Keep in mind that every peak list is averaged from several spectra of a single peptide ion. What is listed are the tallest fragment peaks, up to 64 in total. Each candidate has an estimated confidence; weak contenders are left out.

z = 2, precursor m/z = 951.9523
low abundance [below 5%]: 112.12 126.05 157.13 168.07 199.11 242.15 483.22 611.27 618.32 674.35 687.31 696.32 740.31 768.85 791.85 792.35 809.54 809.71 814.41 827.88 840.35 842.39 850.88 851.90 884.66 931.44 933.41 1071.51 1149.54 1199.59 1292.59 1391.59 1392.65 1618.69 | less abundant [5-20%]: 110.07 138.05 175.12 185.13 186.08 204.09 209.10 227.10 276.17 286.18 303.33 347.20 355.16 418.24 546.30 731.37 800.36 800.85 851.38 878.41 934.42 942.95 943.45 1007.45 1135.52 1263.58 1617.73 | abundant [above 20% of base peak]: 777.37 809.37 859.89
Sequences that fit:
#1 ALTPEQQQEM[Oxidation]GQQAATR	99%
Calculated monoisotopic mass: 1901.8901 Da | Explained intensity: 78% | Bond coverage: 14 of 16 | From protein: 5-formyltetrahydrofolate cyclo-ligase (ygfA, P0AC28) | Order not shown by the fragments: A1-L2, P4-E5
Matched peaks: 157.13 (a2), 175.12 (y1), 185.13 (b2), 199.11 (internal TP), 227.10 (internal PE), 276.17 (y2), 286.18 (b3), 347.20 (y3), 355.16 (internal PEQ), 418.24 (y4), 483.22 (internal PEQQ), 546.30 (y5), 611.27 (internal PEQQQ), 674.35 (y6), 687.31 (y12-H2O^2), 696.32 (y12^2), 731.37 (y7), 740.31 (internal PEQQQE), 777.37 (y14-CH4SO^2), 800.36 (y14-H2O^2), 800.85 (y14-NH3^2), 809.37 (y14^2), 814.41 (y8-CH4SO), 827.88 (y15-CH4SO^2), 850.88 (y15-H2O^2), 851.38 (y15-NH3^2), 859.89 (y15^2), 878.41 (y8), 942.95 (prec-H2O^2), 943.45 (prec-NH3^2), 1007.45 (y9), 1071.51 (y10-CH4SO), 1135.52 (y10), 1199.59 (y11-CH4SO), 1263.58 (y11), 1617.73 (y14)

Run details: The sample derives from Escherichia coli. The fragments were produced by HCD.